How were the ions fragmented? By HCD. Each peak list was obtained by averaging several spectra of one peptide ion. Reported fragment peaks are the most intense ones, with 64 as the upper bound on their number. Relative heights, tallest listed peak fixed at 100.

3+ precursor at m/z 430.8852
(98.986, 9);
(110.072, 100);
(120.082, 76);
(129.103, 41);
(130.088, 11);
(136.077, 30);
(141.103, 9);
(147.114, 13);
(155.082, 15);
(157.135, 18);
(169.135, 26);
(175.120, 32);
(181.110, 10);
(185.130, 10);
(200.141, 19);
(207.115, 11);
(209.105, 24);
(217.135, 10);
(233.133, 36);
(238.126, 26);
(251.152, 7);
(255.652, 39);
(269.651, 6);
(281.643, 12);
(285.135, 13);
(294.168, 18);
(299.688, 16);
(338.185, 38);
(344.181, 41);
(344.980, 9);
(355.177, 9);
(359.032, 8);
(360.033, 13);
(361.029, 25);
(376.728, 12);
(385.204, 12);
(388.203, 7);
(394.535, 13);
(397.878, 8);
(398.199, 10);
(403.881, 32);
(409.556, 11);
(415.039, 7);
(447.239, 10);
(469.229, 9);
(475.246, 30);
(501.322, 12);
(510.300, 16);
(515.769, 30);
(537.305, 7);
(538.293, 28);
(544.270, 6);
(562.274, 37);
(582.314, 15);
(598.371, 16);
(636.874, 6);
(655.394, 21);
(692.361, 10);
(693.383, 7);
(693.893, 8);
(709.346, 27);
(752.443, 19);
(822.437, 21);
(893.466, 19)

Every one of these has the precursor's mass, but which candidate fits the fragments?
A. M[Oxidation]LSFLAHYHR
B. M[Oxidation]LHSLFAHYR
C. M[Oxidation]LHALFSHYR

C
Totals of matched b and y ions: 4 for A, 8 for B and 14 for C.

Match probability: 99%
Identified fragments:
* 175.120 = y1+
* 338.185 = y2+
* 475.246 = y3+
* 238.126 = y3++
* 562.274 = y4+
* 281.643 = y4++
* 709.346 = y5+
* 355.177 = y5++
* 822.437 = y6+
* 893.466 = y7+
* 447.239 = y7++
* 515.769 = y8++
* 344.181 = y8+++
* 469.229 = b4+
* 582.314 = b5+
* 544.270 = y4-H2O+
* 233.133 = a2+
* 409.556 = precursor-CH4SO+++
* 157.135 = AL-CO internal
* 181.110 = HA-CO internal
* 185.130 = AL internal
* 209.105 = HA internal
* 251.152 = LH internal
* 110.072 = imm. H
* 120.082 = imm. F
* 136.077 = imm. Y